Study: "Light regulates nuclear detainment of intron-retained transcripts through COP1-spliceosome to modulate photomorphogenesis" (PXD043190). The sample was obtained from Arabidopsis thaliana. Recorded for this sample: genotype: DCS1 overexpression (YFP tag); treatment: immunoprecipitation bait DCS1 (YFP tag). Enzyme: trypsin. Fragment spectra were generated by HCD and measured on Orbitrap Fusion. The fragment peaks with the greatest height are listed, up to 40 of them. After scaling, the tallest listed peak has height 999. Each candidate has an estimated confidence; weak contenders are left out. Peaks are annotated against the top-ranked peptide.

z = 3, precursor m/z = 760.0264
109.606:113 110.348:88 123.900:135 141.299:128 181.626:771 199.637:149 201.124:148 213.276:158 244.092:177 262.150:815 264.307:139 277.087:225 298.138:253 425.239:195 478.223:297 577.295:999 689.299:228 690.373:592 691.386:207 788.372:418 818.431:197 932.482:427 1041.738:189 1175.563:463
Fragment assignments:
- y2+, 262.150
- y4+, 478.223
- y5+, 577.295
- y6+, 690.373
- y7+, 818.431
- y8+, 932.482
- y10+, 1175.563
- b6+, 689.299
- b7+, 788.372
- int TV, 201.124
- int DQ, 244.092
- int M(ox)E, 277.087
- int PLVD, 425.239
First choice: AMM(ox)EPLVDTVDQNQIVTDSR [uncertain, 55%]; alternatively AM(ox)MEPLVDTVDQNQIVTDSR [outside chance, 35%]
These differ only in where the modification sits.
Precursor neutral mass: 2277.057 Da